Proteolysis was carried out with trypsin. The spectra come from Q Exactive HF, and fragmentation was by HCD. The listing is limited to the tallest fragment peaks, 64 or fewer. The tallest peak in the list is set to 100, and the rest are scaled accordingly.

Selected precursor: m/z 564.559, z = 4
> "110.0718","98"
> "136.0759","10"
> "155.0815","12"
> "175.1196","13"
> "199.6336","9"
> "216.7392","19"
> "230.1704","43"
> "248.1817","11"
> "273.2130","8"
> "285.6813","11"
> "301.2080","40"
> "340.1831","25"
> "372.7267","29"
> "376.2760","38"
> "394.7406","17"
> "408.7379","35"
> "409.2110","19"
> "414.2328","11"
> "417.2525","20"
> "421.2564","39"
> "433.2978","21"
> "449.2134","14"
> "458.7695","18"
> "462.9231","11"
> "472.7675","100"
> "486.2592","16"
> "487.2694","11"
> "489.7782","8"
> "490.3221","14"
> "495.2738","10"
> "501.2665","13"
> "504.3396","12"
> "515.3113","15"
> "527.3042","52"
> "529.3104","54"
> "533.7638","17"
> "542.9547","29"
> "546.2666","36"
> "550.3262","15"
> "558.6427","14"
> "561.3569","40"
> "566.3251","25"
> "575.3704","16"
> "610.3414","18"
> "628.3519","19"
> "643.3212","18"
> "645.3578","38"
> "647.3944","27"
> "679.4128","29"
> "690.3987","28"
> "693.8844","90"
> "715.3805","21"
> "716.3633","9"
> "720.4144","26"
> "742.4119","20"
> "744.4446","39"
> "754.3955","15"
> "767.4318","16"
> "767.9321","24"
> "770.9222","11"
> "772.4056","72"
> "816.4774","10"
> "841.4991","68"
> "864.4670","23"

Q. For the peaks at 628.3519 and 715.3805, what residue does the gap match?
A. Spacing 87.0286 -> serine (S), residue mass 87.0320.

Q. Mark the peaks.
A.
mz,ion
376.28,y1
647.39,y4
744.44,y5
372.73,y5++
841.50,y6
421.26,y6++
489.78,y7++
645.36,y10++
693.88,y11++
462.92,y11+++
742.41,y12++
495.27,y12+++
770.92,y13++
301.21,b1
527.30,b3
628.35,b4
715.38,b5
772.41,b6
610.34,b4-H2O
754.40,b6-H2O
273.21,a1
155.08,internal-GP
409.21,internal-PPVD
449.21,internal-PVDH
546.27,internal-PPVDH
643.32,internal-PPPVDH
110.07,Imm-H
230.17,tag ion

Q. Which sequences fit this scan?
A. [TMT6plex]-APETSGPPPVDHPPPSSK[TMT6plex]
Match confidence: near certain, 99%

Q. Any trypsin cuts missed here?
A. Missed cleavages: none.

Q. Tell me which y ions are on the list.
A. y1, y4, y5, y6, y7, y10, y11, y12 and y13.

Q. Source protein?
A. Steroid receptor RNA activator 1 (Sra1, Q6QGW5), residues 51 to 68.

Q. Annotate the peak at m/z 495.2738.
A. m/z 495.2738 corresponds to y12+++, i.e. the last 12 residues (PPPVDHPPPSSK), charge 3+.